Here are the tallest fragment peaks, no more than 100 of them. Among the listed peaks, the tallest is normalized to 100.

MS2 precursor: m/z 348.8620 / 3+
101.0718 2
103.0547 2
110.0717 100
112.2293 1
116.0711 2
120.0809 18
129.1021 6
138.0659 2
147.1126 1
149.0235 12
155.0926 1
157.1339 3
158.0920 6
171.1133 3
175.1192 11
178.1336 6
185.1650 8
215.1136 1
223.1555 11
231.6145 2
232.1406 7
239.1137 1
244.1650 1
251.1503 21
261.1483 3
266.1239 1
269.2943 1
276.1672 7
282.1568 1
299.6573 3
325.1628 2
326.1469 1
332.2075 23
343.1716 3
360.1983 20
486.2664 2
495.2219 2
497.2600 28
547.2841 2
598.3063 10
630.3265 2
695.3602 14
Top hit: HLVPTHQGR (confidence 99%)
Mods: none; Theoretical neutral mass: 1043.5625 Da; Error: +1.6 ppm; Matched intensity: 74%; Bond coverage: 7 of 8; Protein: Tyrosine phenol-lyase (tpl, S6A8K6); Residues: 95-103; Neutral mass: 1043.564 Da; Order not shown by the fragments: H1-L2
Ion assignments:
* 101.07 = Q immonium
* 110.07 = H immonium
* 158.09 = y1-NH3
* 175.12 = y1
* 215.11 = y2-NH3
* 223.16 = a2
* 232.14 = y2
* 239.11 = TH internal
* 251.15 = b2
* 266.12 = HQ internal
* 299.66 = y5++
* 332.21 = b3-H2O
* 343.17 = y3-NH3
* 360.20 = y3
* 497.26 = y4
* 598.31 = y5
* 695.36 = y6

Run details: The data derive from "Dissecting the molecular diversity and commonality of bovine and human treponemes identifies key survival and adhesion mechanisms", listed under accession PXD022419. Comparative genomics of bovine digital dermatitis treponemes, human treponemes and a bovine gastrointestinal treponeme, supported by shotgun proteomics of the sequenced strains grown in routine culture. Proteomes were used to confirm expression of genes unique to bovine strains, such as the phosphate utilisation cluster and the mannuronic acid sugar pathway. Sample details: organism: Treponema pedis; material: cell pellet. The enzyme used for digestion was trypsin. The mass spectrometer used for acquisition was Q Exactive.